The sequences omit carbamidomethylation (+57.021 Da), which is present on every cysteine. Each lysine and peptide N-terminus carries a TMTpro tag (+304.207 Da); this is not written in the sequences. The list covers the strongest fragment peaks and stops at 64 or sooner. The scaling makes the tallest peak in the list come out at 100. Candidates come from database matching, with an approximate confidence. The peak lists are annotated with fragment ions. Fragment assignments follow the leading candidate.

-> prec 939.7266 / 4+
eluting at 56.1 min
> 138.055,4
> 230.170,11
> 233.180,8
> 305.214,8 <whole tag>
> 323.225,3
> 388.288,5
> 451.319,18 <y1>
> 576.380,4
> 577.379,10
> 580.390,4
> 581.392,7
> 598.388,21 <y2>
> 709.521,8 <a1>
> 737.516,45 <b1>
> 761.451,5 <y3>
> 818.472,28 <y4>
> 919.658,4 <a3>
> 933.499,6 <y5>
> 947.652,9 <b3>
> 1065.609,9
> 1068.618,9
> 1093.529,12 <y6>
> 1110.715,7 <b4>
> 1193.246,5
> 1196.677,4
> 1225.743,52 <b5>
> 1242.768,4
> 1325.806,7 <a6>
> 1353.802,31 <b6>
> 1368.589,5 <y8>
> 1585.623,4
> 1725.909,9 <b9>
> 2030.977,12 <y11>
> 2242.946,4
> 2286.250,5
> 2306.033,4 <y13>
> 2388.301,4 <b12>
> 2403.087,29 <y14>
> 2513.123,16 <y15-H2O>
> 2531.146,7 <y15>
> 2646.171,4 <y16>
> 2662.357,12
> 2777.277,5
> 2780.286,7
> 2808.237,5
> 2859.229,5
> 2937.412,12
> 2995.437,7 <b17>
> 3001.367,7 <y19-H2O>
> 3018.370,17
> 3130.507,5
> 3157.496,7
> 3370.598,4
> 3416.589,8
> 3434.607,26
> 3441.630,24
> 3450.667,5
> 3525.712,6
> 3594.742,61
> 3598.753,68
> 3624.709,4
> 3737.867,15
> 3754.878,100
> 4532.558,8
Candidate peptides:
1) KPLYDQPCDKETCDCDGYFK (0.99)
PTMs: only the fixed ones
Intensity explained: 42%
Bonds covered: 14 of 19
Organism: Rattus norvegicus
Measured neutral mass: 3754.877 Da

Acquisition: The sample comes from Rattus norvegicus. Sample conditions: material: hippocampus; time: aged (70 weeks old at start); tmt mix: ethanol gavage and water gavage rats; fraction: 17. Digestion of the proteins employed trypsin. The data come from Q Exactive HF.